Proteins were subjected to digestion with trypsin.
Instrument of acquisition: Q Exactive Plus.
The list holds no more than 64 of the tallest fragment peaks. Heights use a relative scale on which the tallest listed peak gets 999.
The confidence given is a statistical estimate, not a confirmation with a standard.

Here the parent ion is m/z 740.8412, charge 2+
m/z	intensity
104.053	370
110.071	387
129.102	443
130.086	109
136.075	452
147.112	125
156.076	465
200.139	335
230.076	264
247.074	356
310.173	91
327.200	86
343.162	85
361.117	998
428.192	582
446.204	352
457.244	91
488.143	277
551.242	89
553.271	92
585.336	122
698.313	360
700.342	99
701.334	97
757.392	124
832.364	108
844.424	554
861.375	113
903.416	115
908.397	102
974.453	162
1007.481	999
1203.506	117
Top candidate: MDNIYSGDKFYK
Estimated probability: 0.99
Modified residues: none | Elemental formula: C67H97N15O21S | Cleavages seen: 9 of 11 | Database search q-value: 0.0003 | Measured neutral mass: 1479.668 Da | Stretches of unproven order: M1-D2, G7-D8
Fragment matches:
m/z 147.112: y1
m/z 310.173: y2
m/z 457.244: y3
m/z 585.336: y4
m/z 757.392: y6
m/z 844.424: y7
m/z 1007.481: y8
m/z 247.074: b2
m/z 361.117: b3
m/z 129.102: y1-H2O
m/z 130.086: y1-NH3
m/z 230.076: int DN
m/z 343.162: int DNI
m/z 104.053: immonium M
m/z 136.075: immonium Y